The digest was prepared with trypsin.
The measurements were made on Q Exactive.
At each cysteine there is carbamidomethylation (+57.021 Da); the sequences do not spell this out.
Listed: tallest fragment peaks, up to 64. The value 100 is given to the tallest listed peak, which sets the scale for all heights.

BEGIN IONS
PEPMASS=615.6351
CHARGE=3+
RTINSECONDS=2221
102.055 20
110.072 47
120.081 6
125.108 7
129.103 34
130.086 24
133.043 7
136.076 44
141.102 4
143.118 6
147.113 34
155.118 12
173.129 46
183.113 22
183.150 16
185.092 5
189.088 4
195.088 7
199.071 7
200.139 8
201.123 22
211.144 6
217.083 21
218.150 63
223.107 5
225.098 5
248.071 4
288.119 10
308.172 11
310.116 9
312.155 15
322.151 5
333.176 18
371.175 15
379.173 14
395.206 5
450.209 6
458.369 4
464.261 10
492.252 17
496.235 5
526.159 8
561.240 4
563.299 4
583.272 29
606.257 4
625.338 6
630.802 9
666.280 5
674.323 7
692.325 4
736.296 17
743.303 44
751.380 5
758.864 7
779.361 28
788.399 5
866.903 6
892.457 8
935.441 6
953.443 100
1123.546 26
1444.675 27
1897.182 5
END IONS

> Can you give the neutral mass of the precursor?
That works out to 1843.883 Da: (m/z − 1.00728) × 3.

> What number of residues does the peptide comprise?
17 amino acid residues.

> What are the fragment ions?
  147.113 y1
  218.150 y2
  333.176 y3
  496.235 y4
  583.272 y5
  743.303 y6
  953.443 y8
  1123.546 y10
  630.802 y11++
  674.323 y12++
  1444.675 y13
  201.123 b2
  779.361 b8
  892.457 b9
  129.103 y1-H2O
  130.086 y1-NH3
  200.139 y2-H2O
  935.441 y8-H2O
  183.113 b2-H2O
  312.155 b3-H2O
  173.129 a2
  183.150 int LP-CO
  185.092 int PS
  189.088 int SE-CO
  195.088 int HG
  199.071 int SE-H2O
  211.144 int LP
  217.083 int SE
  225.098 int SH
  248.071 int CS
  288.119 int SEA
  308.172 int HGL
  322.151 int PSH
  371.175 int PIC
  379.173 int PSHG
  395.206 int SHGL
  526.159 int CSYD
  736.296 int PICSYD
  102.055 immonium E
  110.072 immonium H
  133.043 immonium C(cam)
  136.076 immonium Y

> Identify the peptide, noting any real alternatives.
LSEAPSHGLPICSYDAK - almost certain, 99%

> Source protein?
ParA family ATPase (TPE_1033, S6A8B3, Treponema pedis), residues 217 to 233.

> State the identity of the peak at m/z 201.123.
It is b2 at m/z 201.123: the first 2 residues (LS), charge 1+.

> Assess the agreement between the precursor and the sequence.
Expected m/z 615.6331; deviation +3.3 ppm.